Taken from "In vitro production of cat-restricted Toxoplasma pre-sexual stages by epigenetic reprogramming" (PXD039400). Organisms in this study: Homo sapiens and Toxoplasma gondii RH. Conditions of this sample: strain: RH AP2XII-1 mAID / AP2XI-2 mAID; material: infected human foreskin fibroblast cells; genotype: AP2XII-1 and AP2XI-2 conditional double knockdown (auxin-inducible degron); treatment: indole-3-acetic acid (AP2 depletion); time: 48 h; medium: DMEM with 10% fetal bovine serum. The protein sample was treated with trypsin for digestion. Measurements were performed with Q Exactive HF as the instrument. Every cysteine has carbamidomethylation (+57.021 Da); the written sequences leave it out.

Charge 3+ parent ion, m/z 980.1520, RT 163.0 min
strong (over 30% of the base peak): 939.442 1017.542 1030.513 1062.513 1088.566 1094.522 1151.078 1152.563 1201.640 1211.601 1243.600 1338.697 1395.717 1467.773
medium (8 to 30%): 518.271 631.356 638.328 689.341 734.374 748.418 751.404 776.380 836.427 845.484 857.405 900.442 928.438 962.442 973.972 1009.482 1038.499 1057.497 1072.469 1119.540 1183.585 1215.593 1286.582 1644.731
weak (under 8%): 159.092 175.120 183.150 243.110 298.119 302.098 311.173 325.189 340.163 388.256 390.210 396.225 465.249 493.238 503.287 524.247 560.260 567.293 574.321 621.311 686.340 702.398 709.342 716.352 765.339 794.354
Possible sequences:
#1 GANPLGGALGNAM(ox)GAGM(ox)AGHLAGDTLLGAGASR (near certain, 99%)
Molecular formula: C120H200N40O42S2 | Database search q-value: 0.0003 | Protein match: AP2 domain transcription factor AP2X-7 (BN1205_031045, V4ZAZ4) | Measured neutral mass: 2937.434 Da | Residues whose order the peaks leave open: G1-N3, G10-A18, G23-D24, T25-L26, G28-A29, G30-S32
What each peak is: 175.120 -> y(1), 243.110 -> b(3), 325.189 -> internal NPL, 340.163 -> b(4), 390.210 -> y(4), 396.225 -> internal ANPL, 493.238 -> b(6)-NH3, 518.271 -> y(6), 567.293 -> b(7), 621.311 -> b(8)-NH3, 631.356 -> y(7), 638.328 -> b(8), 734.374 -> b(9)-NH3, 751.404 -> b(9), 845.484 -> y(9), 1017.542 -> y(11), 1057.497 -> y(23)-NH3²⁺, 1062.513 -> y(24)-CH4SO²⁺, 1088.566 -> y(12), 1094.522 -> y(24)²⁺, 1151.078 -> y(25)²⁺, 1201.640 -> y(13), 1211.601 -> y(28)-CH4SO²⁺, 1243.600 -> y(28)²⁺, 1338.697 -> y(14), 1395.717 -> y(15)